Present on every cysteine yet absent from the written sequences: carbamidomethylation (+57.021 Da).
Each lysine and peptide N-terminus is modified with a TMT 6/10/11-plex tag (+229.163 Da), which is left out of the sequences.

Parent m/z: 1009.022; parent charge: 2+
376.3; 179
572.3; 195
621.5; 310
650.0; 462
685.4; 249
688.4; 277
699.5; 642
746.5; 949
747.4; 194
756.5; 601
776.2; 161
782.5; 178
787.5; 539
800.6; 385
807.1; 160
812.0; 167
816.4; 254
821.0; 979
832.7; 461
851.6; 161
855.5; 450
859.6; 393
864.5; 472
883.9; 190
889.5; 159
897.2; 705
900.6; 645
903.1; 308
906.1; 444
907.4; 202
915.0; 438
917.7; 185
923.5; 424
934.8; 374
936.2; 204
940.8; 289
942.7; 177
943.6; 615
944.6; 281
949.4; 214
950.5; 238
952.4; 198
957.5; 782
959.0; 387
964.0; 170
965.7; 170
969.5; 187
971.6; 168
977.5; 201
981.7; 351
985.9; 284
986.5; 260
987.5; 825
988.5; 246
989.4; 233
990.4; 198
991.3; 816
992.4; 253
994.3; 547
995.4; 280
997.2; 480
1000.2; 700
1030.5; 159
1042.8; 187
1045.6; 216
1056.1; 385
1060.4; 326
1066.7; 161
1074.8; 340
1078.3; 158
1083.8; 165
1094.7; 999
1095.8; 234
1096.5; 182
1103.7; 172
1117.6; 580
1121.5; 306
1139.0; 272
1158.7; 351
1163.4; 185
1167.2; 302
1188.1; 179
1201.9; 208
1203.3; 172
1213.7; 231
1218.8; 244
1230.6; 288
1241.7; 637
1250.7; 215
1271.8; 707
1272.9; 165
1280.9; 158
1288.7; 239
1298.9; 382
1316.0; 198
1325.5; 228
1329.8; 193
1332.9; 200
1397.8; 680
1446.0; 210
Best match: TVEEVLGHFGVNESTGL (0.99)
PTMs: only the fixed ones
Explained intensity: 25%
Backbone bonds with an ion: 8 of 16
Protein match: Sarcoplasmic/endoplasmic reticulum calcium ATPase 2 (Atp2a2, P11507)
Location: 8-24
Species: Rattus norvegicus
Neutral mass: 2016.029 Da
Termini: one end was not made by the enzyme
Identified fragments:
650.0: b10²⁺
688.4: b4
787.5: b5
900.6: b6
923.5: y9
957.5: b7
1000.2: precursor-H2O²⁺
1060.4: y10
1066.7: a8
1094.7: b8
1095.8: b8+i
1117.6: y11
1213.7: a9 or y12-NH3
1230.6: y12
1241.7: b9
1298.9: b10
1329.8: y13
1397.8: b11

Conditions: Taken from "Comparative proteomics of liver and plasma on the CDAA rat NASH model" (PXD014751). Species sampled: Rattus norvegicus. Proteins were subjected to digestion with trypsin. Fragmentation: CID; instrument: Orbitrap Fusion Lumos. The fragment scans are low resolution (about ±0.5 m/z).